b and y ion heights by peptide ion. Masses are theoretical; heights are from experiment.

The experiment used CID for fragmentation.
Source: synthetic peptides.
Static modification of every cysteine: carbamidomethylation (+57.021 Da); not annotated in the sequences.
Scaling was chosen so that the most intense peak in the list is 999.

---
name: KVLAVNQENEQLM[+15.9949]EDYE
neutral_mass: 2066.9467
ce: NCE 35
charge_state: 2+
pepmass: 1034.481
x: [311.124, 341.255, 412.292, 426.151, 498.777, 511.360, 555.193, 563.299, 625.403, 683.870, 702.229, 753.462, 757.388, 815.313, 821.909, 879.422, 882.504, 943.371, 960.954, 996.547, 1072.414, 1125.590, 1186.457, 1253.648, 1315.500, 1366.733, 1443.558, 1513.768, 1557.601, 1642.811, 1656.669, 1727.707, 1757.837, 1840.791, 1939.859]
I: [44, 52, 103, 15, 2, 418, 250, 3, 103, 112, 321, 161, 125, 309, 261, 999, 333, 365, 811, 222, 80, 409, 158, 541, 95, 697, 92, 333, 336, 75, 92, 128, 45, 52, 2]
annotation: ["y2+", "b3+", "b4+", "y3+", "b9++", "b5+", "y4+", "b10++", "b6+", "b12++", "y5+", "b7+", "b13++", "y6+", "b14++", "b15++", "b8+", "y7+", "b16++", "b9+", "y8+", "b10+", "y9+", "b11+", "y10+", "b12+", "y11+", "b13+", "y12+", "b14+", "y13+", "y14+", "b15+", "y15+", "y16+"]

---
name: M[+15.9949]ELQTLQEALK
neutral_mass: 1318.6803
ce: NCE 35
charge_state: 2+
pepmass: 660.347
x: [260.197, 277.085, 294.671, 331.234, 351.213, 390.169, 460.277, 465.766, 518.228, 522.308, 588.335, 619.276, 701.419, 732.360, 802.467, 860.418, 930.525, 989.461, 1043.609, 1060.498, 1172.652, 1173.582]
I: [88, 329, 3, 76, 2, 619, 246, 14, 262, 57, 472, 283, 311, 134, 841, 99, 999, 68, 632, 100, 33, 203]
annotation: ["y2+", "b2+", "y5++", "y3+", "y6++", "b3+", "y4+", "y8++", "b4+", "y9++", "y5+", "b5+", "y6+", "b6+", "y7+", "b7+", "y8+", "b8+", "y9+", "b9+", "y10+", "b10+"]

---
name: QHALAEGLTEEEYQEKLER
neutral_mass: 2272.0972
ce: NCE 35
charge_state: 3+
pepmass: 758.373
x: [209.126, 261.145, 266.125, 273.174, 304.162, 325.666, 337.162, 354.177, 401.725, 417.246, 450.246, 461.243, 483.256, 521.283, 545.341, 547.777, 590.286, 612.299, 650.326, 674.383, 676.820, 727.344, 736.339, 783.886, 800.368, 802.442, 812.397, 820.431, 864.889, 876.918, 912.437, 921.479, 928.937, 965.505, 968.979, 985.479, 1050.000, 1050.521, 1073.027, 1094.548, 1179.564, 1223.590, 1308.607, 1352.633, 1453.681, 1566.765, 1623.786, 1752.829, 1823.866]
I: [1, 1, 10, 9, 19, 1, 9, 1, 7, 51, 4, 1, 62, 10, 68, 82, 2, 23, 5, 42, 24, 126, 6, 50, 1, 70, 427, 1, 4, 698, 999, 6, 2, 42, 534, 3, 7, 10, 2, 23, 2, 16, 2, 10, 12, 1, 1, 1, 1]
annotation: ["y3++", "b5++", "b2+", "y4++", "y2+", "b6++", "b3+", "b7++", "y6++", "y3+", "b4+", "b9++", "y7++", "b5+", "y4+", "y8++", "b11++", "y9++", "b6+", "y5+", "y10++", "y11++", "b13++", "y12++", "b14++", "y6+", "y13++", "b8+", "b15++", "y14++", "y15++", "b9+", "b16++", "y7+", "y16++", "b17++", "b18++", "b10+", "y18++", "y8+", "b11+", "y9+", "b12+", "y10+", "y11+", "y12+", "y13+", "y14+", "y15+"]

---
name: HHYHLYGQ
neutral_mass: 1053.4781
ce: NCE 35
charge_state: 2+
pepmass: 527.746
x: [204.098, 275.125, 288.127, 309.156, 344.669, 367.161, 426.201, 438.188, 454.712, 459.217, 480.245, 575.247, 617.304, 688.331, 780.367, 851.395, 908.416, 917.426]
I: [286, 363, 53, 1, 298, 443, 608, 113, 518, 766, 260, 364, 223, 999, 601, 712, 322, 204]
annotation: ["y2+", "b2+", "b4++", "y5++", "b5++", "y3+", "b6++", "b3+", "b7++", "y7++", "y4+", "b4+", "y5+", "b5+", "y6+", "b6+", "b7+", "y7+"]

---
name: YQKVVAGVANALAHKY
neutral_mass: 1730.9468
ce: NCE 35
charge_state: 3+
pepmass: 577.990
x: [182.081, 210.616, 224.121, 260.150, 292.129, 309.684, 310.176, 316.182, 345.203, 351.700, 373.713, 420.224, 444.240, 447.235, 458.766, 515.788, 518.272, 519.293, 522.285, 551.306, 557.804, 607.338, 607.848, 618.361, 631.356, 643.367, 656.872, 689.398, 702.393, 711.896, 720.920, 746.420, 775.944, 784.949, 816.436, 845.488, 887.473, 916.525, 986.542, 1030.568, 1043.563, 1101.605, 1114.600, 1213.669, 1214.689, 1285.726, 1312.737, 1422.785]
I: [247, 11, 13, 8, 271, 34, 165, 34, 33, 72, 40, 65, 126, 191, 72, 209, 963, 347, 275, 201, 380, 166, 193, 196, 356, 89, 337, 326, 235, 243, 999, 266, 976, 325, 332, 175, 174, 82, 31, 11, 45, 17, 31, 14, 10, 11, 5, 1]
annotation: ["y1+", "b3++", "y3++", "b4++", "b2+", "b5++", "y2+", "y5++", "b6++", "y6++", "b7++", "b3+", "y8++", "y3+", "b9++", "b10++", "y4+", "b4+", "y10++", "b11++", "y11++", "y12++", "b12++", "b5+", "y5+", "b13++", "y13++", "b6+", "y6+", "b14++", "y14++", "b7+", "b15++", "y15++", "y7+", "b8+", "y8+", "b9+", "y9+", "b10+", "y10+", "b11+", "y11+", "y12+", "b12+", "b13+", "y13+", "b14+"]

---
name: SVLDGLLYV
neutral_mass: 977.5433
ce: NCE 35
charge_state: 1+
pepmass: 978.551
x: [281.150, 394.234, 415.219, 472.240, 564.339, 585.324, 679.366, 698.408, 792.450, 861.472]
I: [2, 23, 26, 11, 11, 203, 71, 628, 81, 999]
annotation: ["y2+", "y3+", "b4+", "b5+", "y5+", "b6+", "y6+", "b7+", "y7+", "b8+"]

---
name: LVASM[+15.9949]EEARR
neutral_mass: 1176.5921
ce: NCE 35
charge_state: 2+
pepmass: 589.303
x: [175.119, 213.160, 284.197, 330.675, 331.220, 371.229, 402.257, 404.193, 447.709, 483.227, 502.247, 518.264, 531.300, 532.761, 647.307, 660.342, 776.349, 807.378, 847.387, 894.410, 965.447, 1003.488]
I: [387, 445, 156, 44, 41, 79, 999, 64, 149, 355, 19, 36, 661, 250, 119, 144, 179, 39, 45, 13, 39, 536]
annotation: ["y1+", "b2+", "b3+", "y5++", "y2+", "b4+", "y3+", "y6++", "y7++", "y8++", "b9++", "b5+", "y4+", "y9++", "b6+", "y5+", "b7+", "y6+", "b8+", "y7+", "y8+", "b9+"]

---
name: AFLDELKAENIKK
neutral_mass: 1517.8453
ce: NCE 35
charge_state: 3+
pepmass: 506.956
x: [147.113, 219.113, 251.671, 275.208, 316.192, 332.197, 351.711, 388.292, 409.226, 415.758, 444.745, 447.224, 472.300, 502.335, 536.822, 566.288, 576.266, 594.335, 622.830, 631.377, 650.877, 686.877, 689.350, 702.414, 724.411, 817.445, 830.509, 888.483, 943.594, 1017.525, 1072.636, 1131.568, 1244.652]
I: [2, 81, 2, 2, 1, 12, 3, 2, 1, 6, 1, 5, 21, 1, 27, 1, 3, 134, 1, 3, 999, 2, 4, 10, 72, 1, 2, 1, 1, 2, 1, 1, 3]
annotation: ["y1+", "b2+", "y4++", "y2+", "y5++", "b3+", "y6++", "y3+", "b7++", "y7++", "b8++", "b4+", "y8++", "y4+", "y9++", "b10++", "b5+", "y10++", "b11++", "y5+", "y11++", "b12++", "b6+", "y6+", "y12++", "b7+", "y7+", "b8+", "y8+", "b9+", "y9+", "b10+", "b11+"]

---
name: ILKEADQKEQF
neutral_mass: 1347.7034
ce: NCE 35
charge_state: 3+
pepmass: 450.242
x: [166.086, 227.175, 276.145, 278.179, 294.145, 335.692, 340.174, 355.270, 397.688, 399.721, 423.187, 433.206, 463.769, 484.313, 528.290, 551.282, 555.350, 561.775, 592.320, 618.317, 670.377, 679.341, 794.368, 798.436, 865.405, 926.531, 994.448, 1055.573]
I: [65, 121, 7, 4, 5, 76, 14, 3, 8, 16, 15, 18, 6, 5, 24, 39, 16, 999, 235, 382, 31, 37, 4, 9, 1, 1, 5, 2]
annotation: ["y1+", "b2+", "y4++", "b5++", "y2+", "b6++", "y5++", "b3+", "y6++", "b7++", "y3+", "y7++", "b8++", "b4+", "b9++", "y4+", "b5+", "y9++", "b10++", "y10++", "b6+", "y5+", "y6+", "b7+", "y7+", "b8+", "y8+", "b9+"]

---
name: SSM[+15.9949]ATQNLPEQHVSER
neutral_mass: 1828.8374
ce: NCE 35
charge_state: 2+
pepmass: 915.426
x: [304.162, 322.107, 391.194, 393.144, 490.262, 491.241, 494.192, 622.250, 627.321, 668.834, 719.358, 720.333, 736.293, 755.379, 763.849, 828.370, 828.394, 849.377, 871.910, 946.430, 981.475, 1075.472, 1094.559, 1203.531, 1208.602, 1336.660, 1340.590, 1437.708, 1439.658, 1508.745, 1526.690, 1655.733, 1655.781]
I: [9, 5, 88, 9, 56, 7, 15, 14, 141, 10, 59, 10, 25, 123, 1, 46, 46, 170, 11, 7, 999, 16, 140, 21, 146, 62, 37, 28, 95, 11, 8, 30, 30]
annotation: ["y2+", "b3+", "y3+", "b4+", "y4+", "y8++", "b5+", "b6+", "y5+", "y11++", "y12++", "b13++", "b7+", "y6+", "b14++", "b15++", "y14++", "b8+", "y15++", "b9+", "y8+", "b10+", "y9+", "b11+", "y10+", "y11+", "b12+", "y12+", "b13+", "y13+", "b14+", "b15+", "y14+"]